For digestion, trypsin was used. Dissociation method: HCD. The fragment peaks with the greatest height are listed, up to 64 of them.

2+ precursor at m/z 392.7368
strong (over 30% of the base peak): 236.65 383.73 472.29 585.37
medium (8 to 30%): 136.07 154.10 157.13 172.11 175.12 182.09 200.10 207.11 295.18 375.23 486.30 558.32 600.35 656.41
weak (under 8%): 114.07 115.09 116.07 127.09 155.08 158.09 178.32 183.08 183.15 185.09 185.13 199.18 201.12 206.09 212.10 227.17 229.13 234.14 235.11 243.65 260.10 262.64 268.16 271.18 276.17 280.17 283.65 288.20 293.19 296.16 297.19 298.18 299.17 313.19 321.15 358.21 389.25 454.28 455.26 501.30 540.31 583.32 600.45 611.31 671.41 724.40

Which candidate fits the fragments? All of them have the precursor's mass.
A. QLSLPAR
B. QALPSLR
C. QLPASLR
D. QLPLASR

Candidate B: QALPSLR. Per candidate, the matched b and y ions number 2 for A, 10 for B, 4 for C and 2 for D.

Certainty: very high, 99%
Fragment ions: y1 175.12, y2 288.20, y3 375.23, y4 472.29, y4^2 236.65, y5 585.37, y5^2 293.19, y6 656.41, b2 200.10, b3 313.19, y1-17 158.09, y2-17 271.18, y3-17 358.21, y4-18 454.28, y4-17 455.26, b2-18 182.09, b2-17 183.08, b3-18 295.18, b3-17 296.16, a2 172.11, prec-18^2 383.73, internal AL-28 157.13, internal PS 185.09, internal AL 185.13, internal SL 201.12, internal LPS-18 280.17, internal LPS 298.18